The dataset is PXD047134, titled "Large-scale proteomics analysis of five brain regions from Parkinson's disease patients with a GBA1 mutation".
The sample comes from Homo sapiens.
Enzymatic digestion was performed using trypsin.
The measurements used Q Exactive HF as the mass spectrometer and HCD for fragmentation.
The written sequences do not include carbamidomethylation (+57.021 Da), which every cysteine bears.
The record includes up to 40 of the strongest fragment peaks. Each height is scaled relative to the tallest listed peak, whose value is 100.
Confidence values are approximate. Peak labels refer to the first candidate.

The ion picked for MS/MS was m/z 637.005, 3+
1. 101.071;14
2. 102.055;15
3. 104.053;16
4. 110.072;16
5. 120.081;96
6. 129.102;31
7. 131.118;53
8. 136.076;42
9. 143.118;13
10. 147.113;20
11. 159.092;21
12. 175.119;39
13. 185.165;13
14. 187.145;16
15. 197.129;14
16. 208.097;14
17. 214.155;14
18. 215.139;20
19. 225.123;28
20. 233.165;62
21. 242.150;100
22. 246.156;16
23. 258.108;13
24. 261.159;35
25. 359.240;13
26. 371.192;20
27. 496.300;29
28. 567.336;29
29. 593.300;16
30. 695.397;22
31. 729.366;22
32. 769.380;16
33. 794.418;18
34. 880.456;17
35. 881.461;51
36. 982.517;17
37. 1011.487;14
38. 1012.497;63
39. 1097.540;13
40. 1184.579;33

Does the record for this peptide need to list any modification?
No modification to report.

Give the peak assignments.
101.071 (immonium Q), 102.055 (immonium E), 110.072 (immonium H), 159.092 (immonium W), 175.119 (y1), 214.155 (a2), 225.123 (b2-NH3), 242.150 (b2), 246.156 (y2), 258.108 (int. QE), 359.240 (y3), 371.192 (int. LQE), 496.300 (y4), 567.336 (y5), 695.397 (y6), 769.380 (y13-NH3^2), 881.461 (y7), 982.517 (y8), 1011.487 (b9-NH3), 1097.540 (y9), 1184.579 (y10)

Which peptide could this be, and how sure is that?
LQLQELSDTWQAHLAR, confident, 99%

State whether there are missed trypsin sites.
No.

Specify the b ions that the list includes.
b2.

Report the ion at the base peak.
m/z 242.150 is assigned as b2, that is, the first 2 residues (LQ), charge 1+.

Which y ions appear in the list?
y1, y2, y3, y4, y5, y6, y7, y8, y9 and y10.